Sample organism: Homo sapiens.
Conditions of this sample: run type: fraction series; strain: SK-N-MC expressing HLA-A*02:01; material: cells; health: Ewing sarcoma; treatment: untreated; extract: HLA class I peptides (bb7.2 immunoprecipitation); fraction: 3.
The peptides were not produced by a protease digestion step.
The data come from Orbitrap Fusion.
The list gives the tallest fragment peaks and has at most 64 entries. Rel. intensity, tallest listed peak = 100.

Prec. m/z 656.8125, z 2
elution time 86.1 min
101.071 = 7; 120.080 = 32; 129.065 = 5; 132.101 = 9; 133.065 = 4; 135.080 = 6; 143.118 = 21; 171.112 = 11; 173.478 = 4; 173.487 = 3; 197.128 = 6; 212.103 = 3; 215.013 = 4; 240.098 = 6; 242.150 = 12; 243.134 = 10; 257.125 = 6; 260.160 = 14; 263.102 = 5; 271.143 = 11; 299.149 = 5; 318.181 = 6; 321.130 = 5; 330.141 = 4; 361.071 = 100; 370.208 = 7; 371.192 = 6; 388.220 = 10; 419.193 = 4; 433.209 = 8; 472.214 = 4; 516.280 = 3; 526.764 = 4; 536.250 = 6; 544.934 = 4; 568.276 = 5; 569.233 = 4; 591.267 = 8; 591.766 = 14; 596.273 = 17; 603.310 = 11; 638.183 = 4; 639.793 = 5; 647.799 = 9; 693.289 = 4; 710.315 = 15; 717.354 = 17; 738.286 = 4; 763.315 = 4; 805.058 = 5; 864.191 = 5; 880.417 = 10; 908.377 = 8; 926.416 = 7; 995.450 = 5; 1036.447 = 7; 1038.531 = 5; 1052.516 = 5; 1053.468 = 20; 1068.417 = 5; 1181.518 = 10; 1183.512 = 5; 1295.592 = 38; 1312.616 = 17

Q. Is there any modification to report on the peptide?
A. No modification to report.

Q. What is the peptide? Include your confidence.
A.
1. GLFDYNSQQQL, probability 0.99

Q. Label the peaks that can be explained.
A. [(101.071, "imm. Q"), (120.080, "imm. F"), (132.101, "y1"), (143.118, "a2"), (171.112, "b2"), (242.150, "y2-H2O"), (243.134, "y2-NH3"), (257.125, "internal QQ"), (260.160, "y2"), (263.102, "internal FD"), (318.181, "b3"), (330.141, "internal NSQ"), (370.208, "y3-H2O"), (371.192, "y3-NH3"), (388.220, "y3"), (433.209, "b4"), (472.214, "internal SQQQ"), (516.280, "y4"), (568.276, "a5"), (596.273, "b5"), (603.310, "y5"), (693.289, "b6-NH3"), (710.315, "b6"), (717.354, "y6"), (880.417, "y7"), (908.377, "b8-NH3"), (995.450, "y8"), (1036.447, "b9-NH3"), (1053.468, "b9"), (1181.518, "b10"), (1312.616, "precursor")]

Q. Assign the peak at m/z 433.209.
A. m/z 433.209 is assigned as b4, that is, the first 4 residues (GLFD), charge 1+.

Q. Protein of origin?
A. Pumilio homolog 1 (PUM1, Q14671), residues 377 to 387 (not unique: other genes encoding it, 1).

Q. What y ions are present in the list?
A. y1, y2, y3, y4, y5, y6, y7 and y8.

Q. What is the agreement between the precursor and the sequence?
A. The theoretical value, m/z 656.8120, yields a relative error of +0.7 ppm.